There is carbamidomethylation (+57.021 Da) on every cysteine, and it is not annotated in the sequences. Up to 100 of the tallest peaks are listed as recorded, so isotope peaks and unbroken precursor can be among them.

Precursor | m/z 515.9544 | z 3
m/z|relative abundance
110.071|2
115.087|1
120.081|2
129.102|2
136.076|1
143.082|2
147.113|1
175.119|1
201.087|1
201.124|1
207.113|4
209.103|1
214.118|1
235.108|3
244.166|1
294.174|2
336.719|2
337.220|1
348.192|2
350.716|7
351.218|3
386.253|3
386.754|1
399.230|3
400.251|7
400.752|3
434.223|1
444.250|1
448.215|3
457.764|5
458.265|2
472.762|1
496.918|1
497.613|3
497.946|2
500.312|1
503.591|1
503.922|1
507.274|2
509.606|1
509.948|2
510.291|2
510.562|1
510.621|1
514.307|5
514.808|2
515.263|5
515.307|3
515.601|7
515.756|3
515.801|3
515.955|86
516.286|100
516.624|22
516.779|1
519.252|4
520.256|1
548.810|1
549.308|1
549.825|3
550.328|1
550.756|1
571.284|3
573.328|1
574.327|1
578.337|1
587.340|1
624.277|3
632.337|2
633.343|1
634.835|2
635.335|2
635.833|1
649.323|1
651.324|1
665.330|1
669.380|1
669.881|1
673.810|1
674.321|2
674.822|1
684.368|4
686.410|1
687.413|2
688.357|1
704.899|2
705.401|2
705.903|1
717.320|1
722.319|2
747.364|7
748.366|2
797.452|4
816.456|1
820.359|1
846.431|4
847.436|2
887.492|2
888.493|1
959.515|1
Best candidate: HAKLHLVDLAGSER, confident
Modifications: none
Chemical formula: C67H112N22O20
Cleavages seen: 10 of 13
Measured neutral mass: 1544.841 Da
Stretches of unproven order: K3-H5, S12-E13
Assignments: imm H (110.07), y1+ (175.12), b2+ (209.10), b5++ (294.17), b6++ (350.72), b6++ M+1 (351.22), b7++ (400.25), b7++ M+1 (400.75), y4+ (448.22), b8++ (457.76), b8++ M+1 (458.27), prec-H2O+++ (509.95), b9++ (514.31), b9++ M+1 (514.81), prec+++ (515.96), prec+++ M+1 (516.29), prec+++ M+2 (516.62), y5+ (519.25), y5+ M+1 (520.26), b10++ (549.83), b10++ M+1 (550.33), b11++ (578.34), b5+ (587.34), y6+ (632.34), y6+ M+1 (633.34), y12++ (669.38), y12++ M+1 (669.88), y13++ (704.90), y13++ M+1 (705.40), y13++ M+2 (705.90), y7+ (747.36), y7+ M+1 (748.37), y8+ (846.43), y8+ M+1 (847.44), y9+ (959.52)

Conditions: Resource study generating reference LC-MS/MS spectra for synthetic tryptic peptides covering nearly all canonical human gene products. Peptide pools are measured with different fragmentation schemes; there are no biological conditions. Dissociation method: HCD. The peptides are synthetic standards.